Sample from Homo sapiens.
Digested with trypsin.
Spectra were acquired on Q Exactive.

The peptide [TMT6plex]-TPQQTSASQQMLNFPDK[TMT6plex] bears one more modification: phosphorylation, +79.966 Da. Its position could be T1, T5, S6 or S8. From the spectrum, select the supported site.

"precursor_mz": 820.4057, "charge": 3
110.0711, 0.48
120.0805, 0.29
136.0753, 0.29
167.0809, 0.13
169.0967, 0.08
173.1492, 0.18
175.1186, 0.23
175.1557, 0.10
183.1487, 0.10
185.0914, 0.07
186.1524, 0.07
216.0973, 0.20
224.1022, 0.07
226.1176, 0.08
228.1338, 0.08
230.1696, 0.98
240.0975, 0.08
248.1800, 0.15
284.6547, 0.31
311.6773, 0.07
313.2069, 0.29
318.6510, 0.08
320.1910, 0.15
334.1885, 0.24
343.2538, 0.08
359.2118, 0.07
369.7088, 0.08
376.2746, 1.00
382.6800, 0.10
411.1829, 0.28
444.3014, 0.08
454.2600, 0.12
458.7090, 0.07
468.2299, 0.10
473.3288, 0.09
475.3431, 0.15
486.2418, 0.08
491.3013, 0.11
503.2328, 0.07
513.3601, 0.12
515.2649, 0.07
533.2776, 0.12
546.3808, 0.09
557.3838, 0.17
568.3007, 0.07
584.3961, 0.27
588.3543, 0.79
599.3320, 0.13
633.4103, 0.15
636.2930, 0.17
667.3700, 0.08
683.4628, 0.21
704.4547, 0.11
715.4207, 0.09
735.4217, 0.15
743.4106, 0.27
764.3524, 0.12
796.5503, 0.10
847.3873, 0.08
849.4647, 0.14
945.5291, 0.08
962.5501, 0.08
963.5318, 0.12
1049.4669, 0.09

The ions b1 at 411.1829, b3 at 636.2930 and b4 at 764.3524 fit T1 and not T5. Supporting ion data: b1 at 411.1829, b3 at 636.2930 and b4 at 764.3524. Fit: T1, not S6. b1 at 411.1829, b3 at 636.2930 and b4 at 764.3524 can be explained by T1 but not by S8. The modified residue is T1: [TMT6plex]-T[Phospho]PQQTSASQQMLNFPDK[TMT6plex].

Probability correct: 0.99
Identified fragments:
376.2746: y1
491.3013: y2
588.3543: y3
735.4217: y4
849.4647: y5
962.5501: y6
411.1829: b1
636.2930: b3
764.3524: b4
359.2118: y4-H2O++
945.5291: y6-NH3
847.3873: b5-H2O
120.0805: imm(F)
230.1696: cleaved tag